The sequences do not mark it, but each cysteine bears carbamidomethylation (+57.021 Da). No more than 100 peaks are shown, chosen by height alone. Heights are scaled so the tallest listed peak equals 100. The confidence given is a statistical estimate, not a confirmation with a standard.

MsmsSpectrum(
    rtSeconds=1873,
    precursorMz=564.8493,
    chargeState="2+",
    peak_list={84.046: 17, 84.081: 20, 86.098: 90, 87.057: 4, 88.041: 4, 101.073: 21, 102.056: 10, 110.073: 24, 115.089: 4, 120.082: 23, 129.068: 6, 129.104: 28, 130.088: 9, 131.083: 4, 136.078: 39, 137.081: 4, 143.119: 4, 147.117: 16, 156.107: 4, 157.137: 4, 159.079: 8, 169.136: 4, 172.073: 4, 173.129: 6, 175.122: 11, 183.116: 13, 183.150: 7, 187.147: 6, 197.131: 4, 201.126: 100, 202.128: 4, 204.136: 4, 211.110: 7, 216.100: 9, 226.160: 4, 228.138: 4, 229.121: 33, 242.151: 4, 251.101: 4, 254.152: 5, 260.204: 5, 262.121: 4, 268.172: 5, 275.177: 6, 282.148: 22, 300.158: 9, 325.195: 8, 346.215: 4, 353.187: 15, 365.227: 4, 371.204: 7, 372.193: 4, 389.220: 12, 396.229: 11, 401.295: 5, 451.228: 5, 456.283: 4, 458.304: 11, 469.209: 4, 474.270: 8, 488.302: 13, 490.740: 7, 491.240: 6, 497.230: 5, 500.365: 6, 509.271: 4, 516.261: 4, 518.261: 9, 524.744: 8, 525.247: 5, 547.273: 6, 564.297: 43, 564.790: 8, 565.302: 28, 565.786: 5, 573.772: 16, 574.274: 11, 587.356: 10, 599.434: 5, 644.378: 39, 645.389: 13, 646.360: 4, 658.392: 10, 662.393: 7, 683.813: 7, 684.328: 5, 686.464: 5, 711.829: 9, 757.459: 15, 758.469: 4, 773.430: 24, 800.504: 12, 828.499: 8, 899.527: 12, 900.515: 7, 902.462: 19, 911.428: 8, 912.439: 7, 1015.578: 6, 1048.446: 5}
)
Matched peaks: 175.122 is y1, 401.295 is y3, 500.365 is y4, 599.434 is y5, 686.464 is y6, 800.504 is y7, 201.126 is b2, 456.283 is y8-17^2, 183.116 is b2-18, 173.129 is a2, 84.046 is immonium Q-17, 86.098 is immonium L/I, 87.057 is immonium N, 101.073 is immonium Q, 202.128 is b2 iso1
Sequence: ISQNSVVIIR - very high
Modifications: none | Formula: C49H89N15O15 | Calculated monoisotopic mass: 1127.6663 Da | Explained intensity: 26% | Bonds covered: 7 of 9 | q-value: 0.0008 | Protein match: ATP-dependent RNA helicase A (DHX9, Q08211) | Protein positions: 401-410 | Neutral mass: 1127.684 Da | Cleavage: one end was not made by the enzyme | Order taken from the database: I1-S2

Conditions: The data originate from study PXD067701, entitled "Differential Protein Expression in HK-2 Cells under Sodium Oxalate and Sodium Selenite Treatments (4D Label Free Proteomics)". Taxonomy: Homo sapiens. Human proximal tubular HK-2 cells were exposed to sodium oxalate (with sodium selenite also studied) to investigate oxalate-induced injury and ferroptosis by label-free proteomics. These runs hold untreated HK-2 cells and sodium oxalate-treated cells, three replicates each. Recorded for this sample: strain: HK-2; material: cells; treatment: sodium oxalate. The peptides result from digestion with trypsin. Instrument: Q Exactive; fragmentation: HCD.